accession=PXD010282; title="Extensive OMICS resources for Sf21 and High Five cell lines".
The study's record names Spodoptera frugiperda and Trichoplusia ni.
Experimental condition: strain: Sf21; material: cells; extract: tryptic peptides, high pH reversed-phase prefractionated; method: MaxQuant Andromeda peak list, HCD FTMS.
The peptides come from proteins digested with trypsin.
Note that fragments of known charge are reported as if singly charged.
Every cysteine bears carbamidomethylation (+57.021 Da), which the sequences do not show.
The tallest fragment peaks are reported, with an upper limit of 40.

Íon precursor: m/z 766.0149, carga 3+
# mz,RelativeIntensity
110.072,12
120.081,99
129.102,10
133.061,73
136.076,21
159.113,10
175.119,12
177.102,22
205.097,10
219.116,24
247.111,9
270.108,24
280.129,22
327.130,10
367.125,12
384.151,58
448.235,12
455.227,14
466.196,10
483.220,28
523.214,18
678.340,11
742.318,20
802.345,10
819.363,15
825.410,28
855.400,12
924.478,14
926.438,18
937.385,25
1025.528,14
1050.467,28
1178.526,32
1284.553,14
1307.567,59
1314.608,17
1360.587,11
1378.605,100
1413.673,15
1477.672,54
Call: SVEM[Oxidation]HHEALQEAVPGDNVGFN
Posterior probability: 0.85
Could also be: n/a
Modified residues: oxidation on M4
Explained intensity: 72%
Observed mass: 2295.023 Da
Specificity: one end was not made by the enzyme
Identified fragments: immonium H = 110.07, immonium F = 120.08, y1 = 133.06, a2 = 159.11, internal GF-CO = 177.10, internal GF = 205.10, internal PGD = 270.11, y2 = 280.13, internal PGDN = 384.15, internal PGDNV = 483.22, b7-CH4SO = 802.35, y8 = 819.36, b8 = 937.39, b9 = 1050.47, b10 = 1178.53, b11 = 1307.57, b12-CH4SO = 1314.61, b12-H2O = 1360.59, b12 = 1378.61, y14-NH3 = 1413.67, b13 = 1477.67